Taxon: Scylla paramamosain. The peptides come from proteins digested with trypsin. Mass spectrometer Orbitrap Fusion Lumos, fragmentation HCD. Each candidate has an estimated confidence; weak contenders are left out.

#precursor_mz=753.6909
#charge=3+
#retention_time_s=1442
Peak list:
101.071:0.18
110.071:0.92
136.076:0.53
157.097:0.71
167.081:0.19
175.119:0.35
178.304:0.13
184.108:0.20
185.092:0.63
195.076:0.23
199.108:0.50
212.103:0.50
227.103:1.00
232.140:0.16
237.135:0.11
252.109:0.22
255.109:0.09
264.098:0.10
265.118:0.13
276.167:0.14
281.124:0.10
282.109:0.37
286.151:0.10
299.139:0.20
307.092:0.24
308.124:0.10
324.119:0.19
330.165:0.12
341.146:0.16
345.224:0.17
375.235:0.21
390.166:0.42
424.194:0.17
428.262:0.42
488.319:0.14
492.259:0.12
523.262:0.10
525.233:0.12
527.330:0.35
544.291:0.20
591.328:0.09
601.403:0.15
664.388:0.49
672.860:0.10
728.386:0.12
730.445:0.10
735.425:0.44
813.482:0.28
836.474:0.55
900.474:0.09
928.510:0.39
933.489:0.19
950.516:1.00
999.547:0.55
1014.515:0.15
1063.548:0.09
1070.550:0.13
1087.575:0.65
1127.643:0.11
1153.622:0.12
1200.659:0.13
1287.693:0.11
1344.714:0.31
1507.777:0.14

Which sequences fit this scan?
SPNPEYYGSLHNTAHVM[Oxidation]LGR
Posterior probability: 99%

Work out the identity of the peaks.
y1+ = 175.119 | y2+ = 232.140 | y3+ = 345.224 | y4+ = 492.259 | y5+ = 591.328 | y6+ = 728.386 | y8+ = 900.474 | y9+ = 1014.515 | b2+ = 185.092 | b3+ = 299.139 | b5+ = 525.233 | y4-CH4SO+ = 428.262 | y5-CH4SO+ = 527.330 | y6-CH4SO+ = 664.388 | y7-CH4SO+ = 735.425 | y8-CH4SO+ = 836.474 | y9-CH4SO+ = 950.516 | y10-CH4SO+ = 1087.575 | y11-CH4SO+ = 1200.659 | y12-CH4SO+ = 1287.693 | y13-CH4SO+ = 1344.714 | y14-CH4SO+ = 1507.777 | b2-H2O+ = 167.081 | b3-H2O+ = 281.124 | b3-NH3+ = 282.109 | a2+ = 157.097 | internal-YGS = 308.124 | internal-NPE = 341.146 | internal-PEY = 390.166 | internal-HNTA = 424.194 | immonium H = 110.071 | immonium Y = 136.076

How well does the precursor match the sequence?
m/z (calc) = 753.6919; error = -1.3 ppm.

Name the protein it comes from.
Tyrosinase copper-binding domain-containing protein (O3P69_015331, A0AAW0T4M2), residues 387 to 406 (shared; other genes: 4).